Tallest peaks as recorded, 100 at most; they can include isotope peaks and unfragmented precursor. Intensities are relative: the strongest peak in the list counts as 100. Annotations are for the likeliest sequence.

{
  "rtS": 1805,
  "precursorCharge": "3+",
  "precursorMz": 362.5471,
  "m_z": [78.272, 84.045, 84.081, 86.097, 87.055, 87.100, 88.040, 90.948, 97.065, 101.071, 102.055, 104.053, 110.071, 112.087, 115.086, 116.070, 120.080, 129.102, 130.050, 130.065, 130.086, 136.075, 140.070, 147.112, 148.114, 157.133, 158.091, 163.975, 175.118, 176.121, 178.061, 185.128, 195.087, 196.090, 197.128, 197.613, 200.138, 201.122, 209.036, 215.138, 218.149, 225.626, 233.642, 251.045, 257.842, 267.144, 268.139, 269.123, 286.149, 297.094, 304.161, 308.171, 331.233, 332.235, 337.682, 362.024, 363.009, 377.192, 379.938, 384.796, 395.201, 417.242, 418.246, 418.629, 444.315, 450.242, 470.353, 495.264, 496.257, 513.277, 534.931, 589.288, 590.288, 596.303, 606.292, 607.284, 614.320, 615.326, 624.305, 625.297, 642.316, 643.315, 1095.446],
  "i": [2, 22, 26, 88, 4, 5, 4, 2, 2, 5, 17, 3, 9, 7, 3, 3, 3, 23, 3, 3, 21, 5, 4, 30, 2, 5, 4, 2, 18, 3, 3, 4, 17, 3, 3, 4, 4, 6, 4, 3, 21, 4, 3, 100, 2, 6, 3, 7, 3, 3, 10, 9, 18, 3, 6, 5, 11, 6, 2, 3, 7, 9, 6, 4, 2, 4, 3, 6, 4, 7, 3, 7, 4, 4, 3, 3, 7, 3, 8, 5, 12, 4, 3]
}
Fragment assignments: y1 +K at 147.112 | y2 +A at 218.149 | y3 +L at 331.233 | y4 +I at 444.315 | b2 +ER at 286.149 | b4 +LN at 513.277 | b5 +E at 642.316 | y1-H2O at 129.102 | y1-NH3 at 130.086 | y2-H2O at 200.138 | y2-NH3 at 201.122 | b2-H2O at 268.139 | b2-NH3 at 269.123 | b4-H2O at 495.264 | b5-H2O at 624.305 | b5-NH3 at 625.297 | a1 at 102.055 | a5 at 614.320 | E-H2O immonium at 84.045 | K-NH3 immonium at 84.081 | L/I immonium at 86.097 | N immonium at 87.055 | R-NH3 immonium at 112.087 | L/I immonium M+1 at 87.100 | y1 M+1 at 148.114 | y3 M+1 at 332.235 | a5 M+1 at 615.326 | b5 M+1 at 643.315
Top hit: ERLNEILAK - 99%
Modified residues: none
Calculated monoisotopic mass: 1084.6241 Da
Mass error: -4.2 ppm
Cleavages seen: 6 of 8
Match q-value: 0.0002
From protein: ATP-dependent Clp protease proteolytic subunit (clpP, A0A0K2G6Z7)
Location: 147-155
Neutral mass: 1084.619 Da
Probably co-isolated: GHLSVGDLER (3+, m/z 361.52): y1 at 175.118 | b2 at 195.087 | y2 at 304.161 | b3 at 308.171 | b4 at 395.201 | y3 at 417.242 | y5 at 589.288

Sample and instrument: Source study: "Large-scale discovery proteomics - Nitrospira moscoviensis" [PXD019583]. The origin of the sample is Nitrospira moscoviensis. Experimental condition: run type: fraction series; strain: M-1; genome: NZ_CP011801.1; material: cells; medium: NOB mineral salts medium with nitrite; setting: membrane bioreactor, steady state; extract: soluble protein fraction, high pH reversed-phase fractionated; fraction: high pH fraction 2. The proteins had been digested by trypsin. The instrument used was Q Exactive.